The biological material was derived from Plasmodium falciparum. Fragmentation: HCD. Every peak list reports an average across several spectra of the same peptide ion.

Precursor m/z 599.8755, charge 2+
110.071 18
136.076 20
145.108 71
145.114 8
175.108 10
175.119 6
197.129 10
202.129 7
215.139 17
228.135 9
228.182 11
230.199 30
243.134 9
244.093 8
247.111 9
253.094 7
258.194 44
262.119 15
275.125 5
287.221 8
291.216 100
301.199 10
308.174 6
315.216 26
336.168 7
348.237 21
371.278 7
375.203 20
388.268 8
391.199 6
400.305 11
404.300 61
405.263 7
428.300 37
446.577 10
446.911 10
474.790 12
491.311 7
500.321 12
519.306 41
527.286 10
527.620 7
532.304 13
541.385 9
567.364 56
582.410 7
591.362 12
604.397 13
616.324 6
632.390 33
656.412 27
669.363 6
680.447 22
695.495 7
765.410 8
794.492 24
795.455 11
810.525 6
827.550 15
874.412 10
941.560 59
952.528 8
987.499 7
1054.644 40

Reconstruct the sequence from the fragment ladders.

For the precursor at m/z 599.8755 in charge state 2+, the neutral mass is 1197.736 Da.

Beginning at water plus a proton (19.018), read the y ions from the C-terminus:
y1 291.216: +272.198 = K(+144.10)
y2 404.300: +113.084 = L/I
y3 567.364: +163.064 = Y
y4 680.447: +113.083 = L/I
y5 794.492: +114.045 = N
y6 941.560: +147.068 = F
Remaining mass between the last y ion and MH+: 257.18 = L/I with the terminal +144.10

b series, N-terminal end first, starting from the mass of a proton (1.007):
b1 258.194: +257.187 = L/I with the terminal +144.10
b2 405.263: +147.069 = F
b3 519.306: +114.043 = N
b4 632.390: +113.084 = L/I
b5 795.455: +163.065 = Y
MH+ less water exceeds the last b ion by 385.28, corresponding to a gap that fits K(+144.10) + L/I (order open)

Peptide matched to the spectrum: (itraq4)-IFNLYIK(itraq4), computed mass 1197.737 Da. The mass differences alone cannot distinguish L from I.

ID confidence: secure
Ions assigned:
  136.076 immonium Y
  145.108 tag ion
  228.135 internal NL
  230.199 a1
  258.194 b1
  262.119 internal FN
  291.216 y1
  375.203 internal FNL
  391.199 internal NLY
  404.300 y2
  405.263 b2
  491.311 a3
  519.306 b3
  567.364 y3
  591.362 prec-17^2+
  604.397 a4
  632.390 b4
  680.447 y4
  794.492 y5
  795.455 b5
  941.560 y6